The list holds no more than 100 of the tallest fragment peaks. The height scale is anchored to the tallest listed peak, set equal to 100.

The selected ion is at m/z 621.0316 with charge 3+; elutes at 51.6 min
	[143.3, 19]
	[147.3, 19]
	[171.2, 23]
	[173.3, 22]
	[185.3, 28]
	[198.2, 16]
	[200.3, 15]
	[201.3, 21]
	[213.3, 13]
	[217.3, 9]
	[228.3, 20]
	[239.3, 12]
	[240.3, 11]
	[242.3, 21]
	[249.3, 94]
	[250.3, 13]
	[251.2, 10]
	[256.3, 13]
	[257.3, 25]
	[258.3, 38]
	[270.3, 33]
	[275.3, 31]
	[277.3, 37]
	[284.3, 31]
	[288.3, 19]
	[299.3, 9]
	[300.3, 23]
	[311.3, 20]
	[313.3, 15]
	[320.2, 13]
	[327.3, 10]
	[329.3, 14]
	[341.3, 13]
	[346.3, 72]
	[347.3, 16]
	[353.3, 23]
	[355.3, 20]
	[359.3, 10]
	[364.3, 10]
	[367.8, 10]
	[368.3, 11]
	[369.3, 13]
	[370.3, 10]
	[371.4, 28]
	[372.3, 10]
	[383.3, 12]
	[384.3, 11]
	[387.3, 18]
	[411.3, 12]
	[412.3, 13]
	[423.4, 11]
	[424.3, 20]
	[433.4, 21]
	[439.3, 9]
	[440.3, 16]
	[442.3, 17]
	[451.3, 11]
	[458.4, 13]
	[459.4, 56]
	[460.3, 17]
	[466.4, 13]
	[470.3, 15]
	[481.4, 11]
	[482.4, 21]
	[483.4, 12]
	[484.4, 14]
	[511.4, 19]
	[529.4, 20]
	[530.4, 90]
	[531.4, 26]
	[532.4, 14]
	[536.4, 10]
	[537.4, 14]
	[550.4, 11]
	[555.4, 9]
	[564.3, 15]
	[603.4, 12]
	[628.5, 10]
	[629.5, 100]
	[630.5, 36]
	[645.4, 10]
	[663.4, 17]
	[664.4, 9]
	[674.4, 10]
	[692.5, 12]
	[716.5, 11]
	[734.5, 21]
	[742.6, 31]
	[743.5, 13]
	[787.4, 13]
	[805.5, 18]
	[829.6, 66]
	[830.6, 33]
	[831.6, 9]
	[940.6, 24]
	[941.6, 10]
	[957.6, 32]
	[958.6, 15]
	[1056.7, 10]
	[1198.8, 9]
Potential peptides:
* IYSSLVAAVQSIVALAQK (99%)
PTMs: none
Theoretical neutral mass: 1860.0720 Da
Mass error: +0.5 ppm
Share of listed intensity explained: 46%
Bond coverage: 16 of 17
From protein: Apolipophorins (LOC408961, A0A7M7SQ18)
Position in protein: 2732-2749
Measured neutral mass: 1860.073 Da
Order not fixed by the main ion series: I1-Y2
Identified fragments: 147.3 = y_1, 249.3 = a_2, 275.3 = y_2, 277.3 = b_2, 346.3 = y_3, 364.3 = b_3, 442.3 = y_4-NH3, 451.3 = b_4, 459.4 = y_4, 460.3 = y_4 13C, 530.4 = y_5, 531.4 = y_5 13C, 536.4 = a_5, 564.3 = b_5, 629.5 = y_6, 630.5 = y_6 13C, 645.4 = b_6-H2O, 663.4 = b_6, 664.4 = b_6 13C, 716.5 = b_7-H2O, 734.5 = b_7, 742.6 = y_7, 743.5 = y_7 13C, 805.5 = b_8, 829.6 = y_8, 830.6 = y_8 13C, 957.6 = y_9, 958.6 = y_9 13C, 1056.7 = y_10, 1198.8 = y_12

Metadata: Species sampled: Apis mellifera. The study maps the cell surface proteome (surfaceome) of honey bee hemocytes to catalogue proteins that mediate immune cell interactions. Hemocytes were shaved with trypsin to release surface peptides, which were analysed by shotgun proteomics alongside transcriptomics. The proteins were cleaved with trypsin. The peptide ions were fragmented by HCD; the mass spectrometer was Orbitrap Exploris 240. Expect fragment mass errors of up to 0.5 m/z.